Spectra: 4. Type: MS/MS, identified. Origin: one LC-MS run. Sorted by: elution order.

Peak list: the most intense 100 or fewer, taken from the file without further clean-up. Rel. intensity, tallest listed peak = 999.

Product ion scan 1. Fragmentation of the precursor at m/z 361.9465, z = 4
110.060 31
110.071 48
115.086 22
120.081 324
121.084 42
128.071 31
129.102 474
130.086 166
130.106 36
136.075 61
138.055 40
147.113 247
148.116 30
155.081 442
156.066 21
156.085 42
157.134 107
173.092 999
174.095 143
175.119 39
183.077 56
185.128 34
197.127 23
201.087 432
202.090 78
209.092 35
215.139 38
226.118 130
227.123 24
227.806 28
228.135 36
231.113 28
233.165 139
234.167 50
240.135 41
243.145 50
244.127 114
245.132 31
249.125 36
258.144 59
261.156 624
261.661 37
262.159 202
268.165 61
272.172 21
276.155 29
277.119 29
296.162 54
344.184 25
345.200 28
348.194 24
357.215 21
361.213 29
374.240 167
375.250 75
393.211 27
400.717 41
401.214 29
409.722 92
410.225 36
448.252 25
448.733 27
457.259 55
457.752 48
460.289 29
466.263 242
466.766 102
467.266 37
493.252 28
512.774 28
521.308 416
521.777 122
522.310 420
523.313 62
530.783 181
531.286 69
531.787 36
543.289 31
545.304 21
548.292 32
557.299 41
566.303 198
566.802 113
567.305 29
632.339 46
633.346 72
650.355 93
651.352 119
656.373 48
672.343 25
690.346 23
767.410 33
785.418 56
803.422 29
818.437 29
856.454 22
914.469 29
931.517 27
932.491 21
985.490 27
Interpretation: EAIAELEREKEK
Reliability: near certain
Modified residues: none
Molecular formula: C61H105N17O23
Monoisotopic mass: 1443.7569 Da
Precursor error: -0.0 ppm
Protein: Plectin (Plec, Q9QXS1)
Protein's organism: Mus musculus
Neutral mass: 1443.757 Da
Identified fragments:
m/z 129.10: y1-H2O
m/z 130.09: y1-NH3
m/z 130.11: y1-H2O 13C
m/z 147.11: y1
m/z 148.12: y1 13C
m/z 173.09: a2
m/z 174.10: a2 13C
m/z 183.08: b2-H2O
m/z 201.09: b2
m/z 202.09: b2 13C
m/z 258.14: y2-H2O
m/z 276.16: y2
m/z 296.16: b3-H2O
m/z 345.20: y5^2
m/z 400.72: y6-H2O^2
m/z 409.72: y6^2
m/z 410.23: y6^2 13C
m/z 457.26: y7-H2O^2
m/z 457.75: y7-NH3^2
m/z 466.26: y7^2
m/z 466.77: y7^2 13C
m/z 467.27: y7^2 13C2
m/z 521.78: y8-H2O^2
m/z 530.78: y8^2
m/z 531.29: y8^2 13C
m/z 531.79: y8^2 13C2
m/z 543.29: internal-EREK
m/z 557.30: y9-H2O^2
m/z 566.30: y9^2
m/z 566.80: y9^2 13C
m/z 567.31: y9^2 13C2
m/z 818.44: y6
m/z 931.52: y7

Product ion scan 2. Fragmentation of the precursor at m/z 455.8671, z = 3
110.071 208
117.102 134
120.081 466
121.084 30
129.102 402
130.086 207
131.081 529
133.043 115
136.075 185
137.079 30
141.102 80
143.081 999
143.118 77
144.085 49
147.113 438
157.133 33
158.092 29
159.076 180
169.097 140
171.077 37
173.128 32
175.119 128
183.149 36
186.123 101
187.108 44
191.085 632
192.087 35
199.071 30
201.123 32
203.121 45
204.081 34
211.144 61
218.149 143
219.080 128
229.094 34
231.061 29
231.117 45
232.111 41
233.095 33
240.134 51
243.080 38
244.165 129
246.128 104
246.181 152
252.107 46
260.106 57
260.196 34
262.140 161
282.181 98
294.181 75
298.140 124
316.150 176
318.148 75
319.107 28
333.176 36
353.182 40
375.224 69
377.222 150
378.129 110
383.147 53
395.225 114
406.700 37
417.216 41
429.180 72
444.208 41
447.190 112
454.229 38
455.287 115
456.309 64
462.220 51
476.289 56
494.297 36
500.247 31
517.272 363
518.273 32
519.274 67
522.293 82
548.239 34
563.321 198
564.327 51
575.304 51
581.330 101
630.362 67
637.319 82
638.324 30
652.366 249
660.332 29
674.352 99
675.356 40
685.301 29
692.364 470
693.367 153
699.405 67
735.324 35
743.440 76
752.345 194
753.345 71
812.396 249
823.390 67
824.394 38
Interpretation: MNHFTC[Carbamidomethyl]LEDAK
Reliability: near certain
Modified residues: carbamidomethylation on C6
Molecular formula: C57H88N16O19S2
Monoisotopic mass: 1364.5853 Da
Precursor error: -4.3 ppm
Protein: Protein mono-ADP-ribosyltransferase PARP3 (Parp3, Q3ULW8)
Protein's organism: Mus musculus
Neutral mass: 1364.579 Da
Identified fragments:
m/z 110.07: imm. H
m/z 120.08: imm. F
m/z 121.08: imm. F 13C
m/z 129.10: y1-H2O
m/z 130.09: y1-NH3
m/z 133.04: imm. C(cam)
m/z 147.11: y1
m/z 201.12: y2-NH3
m/z 218.15: y2
m/z 316.15: y3-NH3
m/z 333.18: y3
m/z 383.15: b3
m/z 444.21: y4-H2O
m/z 462.22: y4
m/z 575.30: y5
m/z 735.32: y6
Apparently also in the isolation window: SMESVMVK, 2+, precursor 455.72. Ions: b2 219.08, y2 246.18, y3 377.22, y4 476.29, y5 563.32, y6 692.36

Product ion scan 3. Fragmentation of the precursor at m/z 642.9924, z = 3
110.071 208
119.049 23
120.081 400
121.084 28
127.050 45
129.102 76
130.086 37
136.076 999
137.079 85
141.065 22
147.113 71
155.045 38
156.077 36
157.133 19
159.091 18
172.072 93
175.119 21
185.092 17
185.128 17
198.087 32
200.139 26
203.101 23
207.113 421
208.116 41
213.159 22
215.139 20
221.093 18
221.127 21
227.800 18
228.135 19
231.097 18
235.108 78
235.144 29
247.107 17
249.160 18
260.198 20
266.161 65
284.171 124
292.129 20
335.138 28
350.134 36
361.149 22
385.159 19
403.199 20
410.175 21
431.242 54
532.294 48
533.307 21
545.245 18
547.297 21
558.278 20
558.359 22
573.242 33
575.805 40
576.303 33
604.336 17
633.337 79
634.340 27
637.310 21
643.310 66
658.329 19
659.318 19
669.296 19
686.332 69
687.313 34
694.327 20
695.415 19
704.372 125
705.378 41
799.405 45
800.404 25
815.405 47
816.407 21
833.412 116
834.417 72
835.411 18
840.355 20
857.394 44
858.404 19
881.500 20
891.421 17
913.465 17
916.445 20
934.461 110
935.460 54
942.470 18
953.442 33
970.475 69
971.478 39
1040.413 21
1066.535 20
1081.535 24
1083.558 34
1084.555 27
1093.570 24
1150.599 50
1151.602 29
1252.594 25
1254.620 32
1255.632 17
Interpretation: ADYVGSALGPDWHGGLALK
Reliability: very likely
Modified residues: none
Molecular formula: C88H131N23O26
Monoisotopic mass: 1925.9636 Da
Precursor error: -4.2 ppm
Protein: Pyridine nucleotide-disulfide oxidoreductase domain-containing protein 1 (Pyroxd1, Q3TMV7)
Protein's organism: Mus musculus
Neutral mass: 1925.955 Da
Identified fragments:
m/z 110.07: imm. H
m/z 129.10: y1-H2O
m/z 130.09: y1-NH3
m/z 136.08: imm. Y
m/z 137.08: imm. Y 13C
m/z 147.11: y1
m/z 159.09: imm. W
m/z 228.14: internal-GGL
m/z 260.20: y2
m/z 350.13: b3
m/z 547.30: y10^2
m/z 558.36: y6
m/z 575.81: y11^2
m/z 576.30: y11^2 13C
m/z 637.31: prec-NH3^3
m/z 695.42: y7
m/z 881.50: y8
m/z 1093.57: y10
m/z 1150.60: y11
m/z 1151.60: y11 13C
Apparently also in the isolation window: AYGNLGNTHYLLGNFTEATTFHK, 4+, precursor 643.07. Ions: b2 235.11, y2 284.17, b3 292.13, y3 431.24, y5 633.34, y6 704.37, y7 833.41, y8 934.46, y9 1081.54, y11 1252.59

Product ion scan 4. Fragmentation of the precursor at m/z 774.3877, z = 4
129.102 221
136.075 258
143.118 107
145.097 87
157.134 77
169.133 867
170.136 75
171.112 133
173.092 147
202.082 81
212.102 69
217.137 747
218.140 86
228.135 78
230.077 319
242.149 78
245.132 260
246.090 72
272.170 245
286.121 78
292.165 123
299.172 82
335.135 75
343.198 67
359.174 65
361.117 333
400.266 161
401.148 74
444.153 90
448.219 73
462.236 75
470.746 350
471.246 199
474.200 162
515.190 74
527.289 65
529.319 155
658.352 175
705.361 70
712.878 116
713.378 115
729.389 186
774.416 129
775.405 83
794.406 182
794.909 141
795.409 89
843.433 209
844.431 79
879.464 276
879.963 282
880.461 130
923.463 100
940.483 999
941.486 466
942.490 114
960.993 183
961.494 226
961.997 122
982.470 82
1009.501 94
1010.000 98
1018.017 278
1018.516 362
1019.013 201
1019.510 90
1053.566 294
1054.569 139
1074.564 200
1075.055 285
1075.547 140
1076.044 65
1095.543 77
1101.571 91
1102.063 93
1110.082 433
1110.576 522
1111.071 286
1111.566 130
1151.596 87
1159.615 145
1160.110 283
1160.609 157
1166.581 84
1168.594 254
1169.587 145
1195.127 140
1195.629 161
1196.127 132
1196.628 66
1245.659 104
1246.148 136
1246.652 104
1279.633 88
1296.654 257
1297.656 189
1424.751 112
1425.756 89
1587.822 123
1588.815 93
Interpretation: LMNDMTAVALNYGIYKQDLPNAEEKPR
Reliability: near certain
Modified residues: none
Molecular formula: C135H216N36O43S2
Monoisotopic mass: 3093.5263 Da
Precursor error: -1.5 ppm
Protein: Heat shock protein 105 kDa (Hsph1, Q61699)
Protein's organism: Mus musculus
Neutral mass: 3093.522 Da
Identified fragments:
m/z 136.08: imm. Y
m/z 143.12: internal-AV-CO
m/z 145.10: internal-TA-CO
m/z 171.11: internal-AV
m/z 173.09: internal-TA
m/z 202.08: internal-ND-CO
m/z 212.10: internal-PN
m/z 217.14: a2
m/z 218.14: a2 13C
m/z 228.14: internal-LN
m/z 230.08: internal-ND
m/z 242.15: internal-AVA
m/z 245.13: b2
m/z 246.09: internal-MN
m/z 272.17: y2
m/z 292.17: internal-YK
m/z 299.17: internal-ALN
m/z 335.14: internal-NYG
m/z 343.20: internal-TAVA
m/z 359.17: b3
m/z 361.12: internal-MND
m/z 400.27: y3
m/z 448.22: internal-LNYG
m/z 462.24: y8-NH3^2
m/z 470.75: y8^2
m/z 471.25: y8^2 13C
m/z 474.20: b4
m/z 527.29: y9^2
m/z 658.35: y5
m/z 712.88: y12^2
m/z 713.38: y12^2 13C
m/z 729.39: y6
m/z 794.41: y13^2
m/z 794.91: y13^2 13C
m/z 795.41: y13^2 13C2
m/z 843.43: y7
m/z 844.43: y7 13C
m/z 879.46: y15^2
m/z 879.96: y15^2 13C
m/z 880.46: y15^2 13C2
m/z 923.46: y8-NH3
m/z 940.48: y8
m/z 941.49: y8 13C
m/z 942.49: y8 13C2
m/z 960.99: y16^2
m/z 961.49: y16^2 13C
m/z 962.00: y16^2 13C2
m/z 1009.50: y17-NH3^2
m/z 1010.00: y17-NH3^2 13C
m/z 1018.02: y17^2
m/z 1018.52: y17^2 13C
m/z 1019.01: y17^2 13C2
m/z 1019.51: y17^2 13C3
m/z 1053.57: y9
m/z 1054.57: y9 13C
m/z 1074.56: y18^2
m/z 1101.57: y19-NH3^2
m/z 1110.08: y19^2
m/z 1110.58: y19^2 13C
m/z 1111.07: y19^2 13C2
m/z 1111.57: y19^2 13C3
m/z 1159.62: y20^2
m/z 1160.11: y20^2 13C
m/z 1160.61: y20^2 13C2
m/z 1168.59: y10
m/z 1169.59: y10 13C
m/z 1195.13: y21^2
m/z 1195.63: y21^2 13C
m/z 1196.13: y21^2 13C2
m/z 1196.63: y21^2 13C3
m/z 1245.66: y22^2
m/z 1279.63: y11-NH3
m/z 1296.65: y11
m/z 1297.66: y11 13C
m/z 1424.75: y12
m/z 1425.76: y12 13C
m/z 1587.82: y13
m/z 1588.82: y13 13C

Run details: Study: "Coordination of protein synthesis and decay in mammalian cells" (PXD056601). The origin of the sample is Mus musculus. The protease used was trypsin. The instrument was Orbitrap Exploris 480, and the fragmentation method was HCD.